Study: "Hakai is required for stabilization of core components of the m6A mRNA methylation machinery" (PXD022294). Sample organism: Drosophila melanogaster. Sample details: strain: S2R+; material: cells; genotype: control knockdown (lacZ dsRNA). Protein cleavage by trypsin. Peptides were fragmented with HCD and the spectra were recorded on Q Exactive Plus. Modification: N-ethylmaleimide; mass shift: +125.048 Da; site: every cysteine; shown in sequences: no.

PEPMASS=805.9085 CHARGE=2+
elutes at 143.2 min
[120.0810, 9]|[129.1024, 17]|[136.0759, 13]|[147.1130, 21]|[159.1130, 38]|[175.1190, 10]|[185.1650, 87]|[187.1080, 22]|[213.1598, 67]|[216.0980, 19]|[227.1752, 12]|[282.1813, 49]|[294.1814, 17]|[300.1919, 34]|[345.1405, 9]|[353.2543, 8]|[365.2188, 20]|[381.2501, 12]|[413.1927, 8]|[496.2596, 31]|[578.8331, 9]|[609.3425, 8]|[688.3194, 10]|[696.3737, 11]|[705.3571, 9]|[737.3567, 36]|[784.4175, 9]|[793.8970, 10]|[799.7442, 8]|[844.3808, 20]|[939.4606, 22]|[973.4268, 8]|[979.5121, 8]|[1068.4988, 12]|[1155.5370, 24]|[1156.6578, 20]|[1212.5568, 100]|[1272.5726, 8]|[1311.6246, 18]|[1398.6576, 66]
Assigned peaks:
147.1130,y1
294.1814,y2
365.2188,y3
496.2596,y4
609.3425,y5
696.3737,y6
939.4606,y8
1068.4988,y9
1155.5370,y10
1212.5568,y11
1311.6246,y12
1398.6576,y13
213.1598,b2
300.1919,b3
129.1024,y1-18
282.1813,b3-18
381.2501,b4-18
185.1650,a2
159.1130,internal VS-28
187.1080,internal VS
120.0810,imm(F)
Likeliest peptide: IVSVGSENESIMAFK
Assignment confidence: very strong
Mods: none; Formula: C70H115N17O24S; Precursor mass error: +0.2 ppm; Matched intensity: 75%; Bonds covered: 12 of 14; Protein's organism: Drosophila melanogaster; Measured neutral mass: 1609.802 Da; Order not shown by the fragments: I1-V2, N8-E9